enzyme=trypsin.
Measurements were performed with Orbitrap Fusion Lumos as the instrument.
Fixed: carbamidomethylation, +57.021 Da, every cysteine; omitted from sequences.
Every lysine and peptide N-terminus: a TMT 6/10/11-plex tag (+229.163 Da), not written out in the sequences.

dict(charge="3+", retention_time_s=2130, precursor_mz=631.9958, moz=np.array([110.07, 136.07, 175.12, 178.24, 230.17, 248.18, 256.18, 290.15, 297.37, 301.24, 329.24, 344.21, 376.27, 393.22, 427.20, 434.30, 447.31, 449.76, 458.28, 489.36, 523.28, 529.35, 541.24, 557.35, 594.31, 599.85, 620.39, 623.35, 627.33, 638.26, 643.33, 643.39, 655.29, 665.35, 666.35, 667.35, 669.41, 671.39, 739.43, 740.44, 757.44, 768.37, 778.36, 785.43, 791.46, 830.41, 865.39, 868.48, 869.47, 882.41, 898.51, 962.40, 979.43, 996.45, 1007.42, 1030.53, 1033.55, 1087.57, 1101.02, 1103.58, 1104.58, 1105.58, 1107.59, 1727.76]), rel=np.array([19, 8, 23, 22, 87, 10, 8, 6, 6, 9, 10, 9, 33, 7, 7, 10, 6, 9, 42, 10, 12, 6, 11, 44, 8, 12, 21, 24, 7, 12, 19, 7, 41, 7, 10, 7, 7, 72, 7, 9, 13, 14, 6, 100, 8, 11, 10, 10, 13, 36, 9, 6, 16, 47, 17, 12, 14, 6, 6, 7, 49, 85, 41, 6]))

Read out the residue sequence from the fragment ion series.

Precursor m/z = 631.9958, charge = 3+, neutral mass = 1892.966 Da.

y ladder as read from the C-terminus, with water plus a proton (19.018) as the base:
y1 175.12: +156.10 = R
y2 290.15: +115.03 = D
y3 427.20: +137.05 = H
y4 541.24: +114.04 = N
y5 655.29: +114.05 = N
y6 768.37: +113.08 = L/I
y7 882.41: +114.04 = N
y8 996.45: +114.04 = N
Subtract the last y ion from the whole peptide (MH+): 897.52 = unidentified residues

Stepping through the b ions from the N-terminus, beginning from a proton (1.007):
b1 329.24: +328.23 = V with the terminal +229.16
b2 458.28: +129.04 = E
b3 557.35: +99.07 = V
b4 671.39: +114.04 = N
b5 785.43: +114.04 = N
b6 898.51: +113.08 = L/I

VEVNNLNNLNNHDR is the matched peptide, and its calculated mass is 1892.966 Da. Caveat: nothing in these steps tells L from I.

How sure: 99%
Ions assigned:
imm. H	110.07
y1	175.12
tag ion	230.17
y2	290.15
a1	301.24
b1	329.24
y3	427.20
b2	458.28
a3	529.35
y4	541.24
b3	557.35
y5-NH3	638.26
a4	643.39
y5	655.29
b4	671.39
a5	757.44
y6	768.37
b5	785.43
y7-NH3	865.39
y7	882.41
b6	898.51
y8-NH3	979.43
y8	996.45